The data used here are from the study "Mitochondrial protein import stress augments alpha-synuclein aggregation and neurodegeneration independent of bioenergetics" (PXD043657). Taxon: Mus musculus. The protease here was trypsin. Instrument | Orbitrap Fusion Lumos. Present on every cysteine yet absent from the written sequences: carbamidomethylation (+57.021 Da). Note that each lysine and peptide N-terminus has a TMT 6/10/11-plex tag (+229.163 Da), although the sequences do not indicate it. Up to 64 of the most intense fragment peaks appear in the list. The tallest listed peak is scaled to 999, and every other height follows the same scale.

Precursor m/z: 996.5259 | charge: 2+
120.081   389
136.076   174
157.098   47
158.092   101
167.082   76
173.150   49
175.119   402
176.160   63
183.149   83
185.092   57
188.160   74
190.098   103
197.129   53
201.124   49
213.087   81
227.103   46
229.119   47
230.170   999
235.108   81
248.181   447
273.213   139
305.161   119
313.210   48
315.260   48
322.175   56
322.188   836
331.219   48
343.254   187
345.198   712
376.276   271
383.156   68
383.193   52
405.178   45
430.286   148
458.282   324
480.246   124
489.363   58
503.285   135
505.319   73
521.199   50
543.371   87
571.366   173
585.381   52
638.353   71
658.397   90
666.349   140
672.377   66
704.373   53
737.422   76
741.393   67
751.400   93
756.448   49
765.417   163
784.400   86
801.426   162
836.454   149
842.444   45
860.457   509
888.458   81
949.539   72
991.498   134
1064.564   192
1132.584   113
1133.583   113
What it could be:
  DLLSSDMISPPLGDFR [almost certain, 99%]
Calculated mass: 1991.0237 Da
Error: +6.8 ppm
Intensity explained: 62%
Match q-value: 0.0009
Taxon: Mus musculus
Neutral mass: 1991.037 Da
Residues the ladder does not order: S5-D6, P11-D14
Peak identities:
120.081   389 (imm. F)
136.076   174 (?)
157.098   47 (int(SP-28))
158.092   101 (y1-17)
167.082   76 (int(SP-18))
173.150   49 (?)
175.119   402 (y1)
176.160   63 (?)
183.149   83 (?)
185.092   57 (int(SP))
188.160   74 (?)
190.098   103 (?)
197.129   53 (?)
201.124   49 (int(LS))
213.087   81 (?)
227.103   46 (?)
229.119   47 (?)
230.170   999 (intact tag)
235.108   81 (?)
248.181   447 (?)
273.213   139 (?)
305.161   119 (y2-17)
313.210   48 (?)
315.260   48 (?)
322.175   56 (?)
322.188   836 (y2)
331.219   48 (?)
343.254   187 (?)
345.198   712 (b1)
376.276   271 (?)
383.156   68 (?)
383.193   52 (int(PLGD))
405.178   45 (?)
430.286   148 (a2)
458.282   324 (b2)
480.246   124 (int(PPLGD))
489.363   58 (?)
503.285   135 (?)
505.319   73 (?)
521.199   50 (?)
543.371   87 (a3)
571.366   173 (b3)
585.381   52 (?)
638.353   71 (?)
658.397   90 (b4)
666.349   140 (?)
672.377   66 (?)
704.373   53 (y6)
737.422   76 (?)
741.393   67 (?)
751.400   93 (?)
756.448   49 (?)
765.417   163 (?)
784.400   86 (y7-17)
801.426   162 (y7)
836.454   149 (?)
842.444   45 (b6-18)
860.457   509 (b6)
888.458   81 (y8)
949.539   72 (?)
991.498   134 (b7)
1064.564   192 (?)
1132.584   113 (y10)
1133.583   113 (y10+i)